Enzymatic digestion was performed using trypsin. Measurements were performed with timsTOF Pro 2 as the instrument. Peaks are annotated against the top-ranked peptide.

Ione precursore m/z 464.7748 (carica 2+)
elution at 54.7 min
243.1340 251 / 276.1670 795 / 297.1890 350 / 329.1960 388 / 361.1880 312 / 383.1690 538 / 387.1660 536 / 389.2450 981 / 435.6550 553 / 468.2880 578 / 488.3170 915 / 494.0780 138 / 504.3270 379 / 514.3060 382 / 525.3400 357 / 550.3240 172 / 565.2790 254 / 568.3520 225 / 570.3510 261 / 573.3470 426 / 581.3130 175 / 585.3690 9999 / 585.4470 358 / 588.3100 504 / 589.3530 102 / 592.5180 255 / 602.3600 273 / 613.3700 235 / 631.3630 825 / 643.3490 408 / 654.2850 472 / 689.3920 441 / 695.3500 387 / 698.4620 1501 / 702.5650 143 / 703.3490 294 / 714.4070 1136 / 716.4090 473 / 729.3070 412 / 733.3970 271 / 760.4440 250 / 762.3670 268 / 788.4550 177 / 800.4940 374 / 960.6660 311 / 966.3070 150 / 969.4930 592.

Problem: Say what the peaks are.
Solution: y2 at 276.17; y3 at 389.25; y4 at 488.32; y5 at 585.37; y6 at 698.46; y5-NH3 at 568.35

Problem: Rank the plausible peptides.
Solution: ETLPVLTR 0.99